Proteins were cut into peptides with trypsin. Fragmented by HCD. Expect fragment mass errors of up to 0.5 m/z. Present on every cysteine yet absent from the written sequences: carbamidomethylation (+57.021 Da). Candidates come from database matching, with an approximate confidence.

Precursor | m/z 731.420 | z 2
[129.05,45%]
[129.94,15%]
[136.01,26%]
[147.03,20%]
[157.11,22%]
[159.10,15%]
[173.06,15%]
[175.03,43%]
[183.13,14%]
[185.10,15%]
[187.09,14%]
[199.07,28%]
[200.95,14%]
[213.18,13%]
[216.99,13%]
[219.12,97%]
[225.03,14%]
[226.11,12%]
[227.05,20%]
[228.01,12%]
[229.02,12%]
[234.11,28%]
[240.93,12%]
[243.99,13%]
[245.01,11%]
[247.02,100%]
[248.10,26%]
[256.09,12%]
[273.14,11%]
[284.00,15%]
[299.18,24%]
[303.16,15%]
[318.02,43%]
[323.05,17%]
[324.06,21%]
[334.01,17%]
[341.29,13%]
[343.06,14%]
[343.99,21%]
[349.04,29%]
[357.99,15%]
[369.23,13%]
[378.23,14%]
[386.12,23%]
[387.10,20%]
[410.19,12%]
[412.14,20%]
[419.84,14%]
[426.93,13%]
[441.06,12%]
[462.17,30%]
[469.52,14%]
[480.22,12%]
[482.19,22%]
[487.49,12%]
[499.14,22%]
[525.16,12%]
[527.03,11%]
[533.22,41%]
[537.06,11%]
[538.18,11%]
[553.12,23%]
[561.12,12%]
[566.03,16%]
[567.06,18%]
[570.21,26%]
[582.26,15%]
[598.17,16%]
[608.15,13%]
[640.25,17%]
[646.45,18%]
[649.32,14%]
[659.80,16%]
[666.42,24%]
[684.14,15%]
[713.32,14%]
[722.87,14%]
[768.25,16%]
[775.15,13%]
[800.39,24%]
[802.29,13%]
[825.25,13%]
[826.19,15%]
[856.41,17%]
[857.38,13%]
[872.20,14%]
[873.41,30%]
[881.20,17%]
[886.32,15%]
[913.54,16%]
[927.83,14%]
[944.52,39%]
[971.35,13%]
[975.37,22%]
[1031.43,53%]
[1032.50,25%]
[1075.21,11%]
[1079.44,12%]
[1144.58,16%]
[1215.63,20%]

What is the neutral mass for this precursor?
1460.825 Da. Working: subtract the proton mass 1.00728 from the m/z, then multiply by 2.

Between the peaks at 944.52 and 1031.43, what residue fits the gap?
The residue mass of serine (S) is 87.03, which matches the gap of 86.91.

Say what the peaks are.
y1 +K (147.03), y2 +S (234.11), y3 +D (349.04), y4 +I (462.17), y5 +A (533.22), y8 +NLI (873.41), y9 +A (944.52), y10 +S (1031.43), y11 +L (1144.58), y12 +A (1215.63), b2 +VF (247.02), b3 +A (318.02), y1-H2O (129.05), y2-NH3 (216.99), y8-NH3 (856.41), b2-H2O (229.02), a2 (219.12), y10 iso1 (1032.50)

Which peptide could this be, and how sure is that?
VFALSANLIAIDSK - 99%

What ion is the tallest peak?
m/z 247.02 is due to b2, that is, the first 2 residues (VF), charge 1+.

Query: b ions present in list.
b2 and b3.

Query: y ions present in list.
y1, y2, y3, y4, y5, y8, y9, y10, y11 and y12.